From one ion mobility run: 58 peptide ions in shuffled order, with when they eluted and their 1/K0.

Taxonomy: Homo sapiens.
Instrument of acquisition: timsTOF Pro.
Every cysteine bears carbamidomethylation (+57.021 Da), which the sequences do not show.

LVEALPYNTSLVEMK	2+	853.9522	72.5	1.094
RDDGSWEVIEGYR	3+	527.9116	52.8	0.828
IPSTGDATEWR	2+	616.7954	40.6	0.910
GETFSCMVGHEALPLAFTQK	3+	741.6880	73.8	0.999
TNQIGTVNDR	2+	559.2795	19.9	0.870
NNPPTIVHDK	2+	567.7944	18.2	0.885
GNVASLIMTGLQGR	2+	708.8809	76.8	0.982
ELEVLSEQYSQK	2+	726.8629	48.0	1.018
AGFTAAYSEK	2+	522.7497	30.6	0.859
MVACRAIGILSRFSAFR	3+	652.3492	59.0	0.920
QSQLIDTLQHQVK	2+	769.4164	47.2	1.077
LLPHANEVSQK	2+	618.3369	24.3	0.950
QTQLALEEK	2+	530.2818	30.2	0.877
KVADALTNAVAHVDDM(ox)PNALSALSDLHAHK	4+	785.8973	69.6	1.041
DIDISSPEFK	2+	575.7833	55.4	0.895
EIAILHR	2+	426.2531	31.9	0.781
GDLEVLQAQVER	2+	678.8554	54.6	0.957
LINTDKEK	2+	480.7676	1.4	0.832
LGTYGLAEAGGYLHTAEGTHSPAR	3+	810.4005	53.5	1.022
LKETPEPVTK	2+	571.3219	19.7	0.895
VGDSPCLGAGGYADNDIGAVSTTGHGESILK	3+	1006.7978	62.0	1.172
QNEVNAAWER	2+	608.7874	32.6	0.905
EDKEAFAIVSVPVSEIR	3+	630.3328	72.4	0.881
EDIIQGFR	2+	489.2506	49.6	0.841
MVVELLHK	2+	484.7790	42.3	0.837
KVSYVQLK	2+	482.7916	24.4	0.857
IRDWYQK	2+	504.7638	23.5	0.850
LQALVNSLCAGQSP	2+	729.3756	63.9	1.009
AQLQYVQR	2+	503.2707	27.6	0.840
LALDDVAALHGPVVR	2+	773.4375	64.4	1.107
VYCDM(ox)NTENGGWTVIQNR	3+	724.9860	51.5	0.966
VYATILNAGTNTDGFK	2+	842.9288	60.3	1.099
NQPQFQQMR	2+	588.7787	28.5	0.910
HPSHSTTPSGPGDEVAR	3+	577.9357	17.2	0.822
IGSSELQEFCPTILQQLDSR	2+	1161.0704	88.3	1.242
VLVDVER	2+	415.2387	34.5	0.778
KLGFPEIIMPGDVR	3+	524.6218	73.6	0.811
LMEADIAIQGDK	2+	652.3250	49.5	0.962
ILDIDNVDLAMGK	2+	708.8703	73.7	1.012
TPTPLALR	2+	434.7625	40.2	0.791
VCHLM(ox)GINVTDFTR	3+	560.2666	55.1	0.801
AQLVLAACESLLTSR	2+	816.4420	71.7	1.098
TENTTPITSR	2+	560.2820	21.0	0.875
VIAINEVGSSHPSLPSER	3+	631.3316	50.0	0.895
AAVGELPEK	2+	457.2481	28.4	0.805
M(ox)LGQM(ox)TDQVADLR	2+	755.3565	41.0	1.006
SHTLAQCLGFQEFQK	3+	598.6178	57.0	0.815
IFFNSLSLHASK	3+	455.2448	56.7	0.776
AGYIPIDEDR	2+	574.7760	44.3	0.894
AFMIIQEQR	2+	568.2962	51.0	0.897
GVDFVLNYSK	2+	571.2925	58.7	0.899
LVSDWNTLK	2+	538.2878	48.2	0.858
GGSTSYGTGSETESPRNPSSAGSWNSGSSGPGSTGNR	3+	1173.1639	40.8	1.051
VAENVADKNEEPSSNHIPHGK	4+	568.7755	23.2	0.817
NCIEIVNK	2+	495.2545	30.4	0.827
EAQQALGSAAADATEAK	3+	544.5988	37.0	0.882
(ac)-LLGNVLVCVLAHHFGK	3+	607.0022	100.9	0.867
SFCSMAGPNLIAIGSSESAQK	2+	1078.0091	70.5	1.208